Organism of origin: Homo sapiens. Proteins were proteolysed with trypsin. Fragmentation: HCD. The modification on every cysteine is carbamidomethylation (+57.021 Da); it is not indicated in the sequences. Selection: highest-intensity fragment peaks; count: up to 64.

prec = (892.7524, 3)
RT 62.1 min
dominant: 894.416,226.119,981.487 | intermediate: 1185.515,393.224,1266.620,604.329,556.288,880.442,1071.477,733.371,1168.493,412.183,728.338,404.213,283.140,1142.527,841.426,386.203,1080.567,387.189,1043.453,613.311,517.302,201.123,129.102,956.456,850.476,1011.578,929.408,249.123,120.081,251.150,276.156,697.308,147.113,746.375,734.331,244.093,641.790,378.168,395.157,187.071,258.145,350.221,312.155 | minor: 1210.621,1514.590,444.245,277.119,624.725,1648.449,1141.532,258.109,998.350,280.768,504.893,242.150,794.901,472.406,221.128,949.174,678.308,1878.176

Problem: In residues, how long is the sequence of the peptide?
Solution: The peptide is 23 residues long.

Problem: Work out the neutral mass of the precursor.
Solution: Taking the proton mass 1.00728 off the m/z and then multiplying by 3 gives 2675.235 Da.

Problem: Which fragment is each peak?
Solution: 147.113 [y1], 276.156 [y2], 404.213 [y3], 517.302 [y4], 604.329 [y5], 733.371 [y6], 880.442 [y7], 981.487 [y8], 1080.567 [y9], 1266.620 [y11], 746.375 [y13^2], 1142.527 [y20^2], 393.224 [b3], 556.288 [b4], 613.311 [b5], 728.338 [b6], 841.426 [b7], 956.456 [b8], 1071.477 [b9], 1185.515 [b10], 641.790 [b11^2], 734.331 [b13^2], 129.102 [y1-18], 258.145 [y2-18], 386.203 [y3-18], 387.189 [y3-17], 1168.493 [b10-17], 697.308 [b12-17^2], 187.071 [GE internal], 201.123 [VT internal], 221.128 [TF-28 internal], 226.119 [PQ internal], 242.150 [LQ internal], 249.123 [TF internal], 251.150 [LH internal], 258.109 [QE internal], 277.119 [FE internal], 283.140 [PQG internal], 378.168 [TFE internal], 412.183 [PQGE internal], 120.081 [Imm-F]

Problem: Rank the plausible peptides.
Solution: [Carbamyl]-VLHYGDLDDNPQGEVTFESLQEK (confidence 0.99)

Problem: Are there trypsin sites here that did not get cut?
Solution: Missed sites: 0.

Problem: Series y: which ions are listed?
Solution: y1, y2, y3, y4, y5, y6, y7, y8, y9, y11, y13 and y20.

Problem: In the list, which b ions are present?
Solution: b3, b4, b5, b6, b7, b8, b9, b10, b11 and b13.

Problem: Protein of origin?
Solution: Engulfment and cell motility protein 2 (ELMO2, Q96JJ3), residues 578 to 600.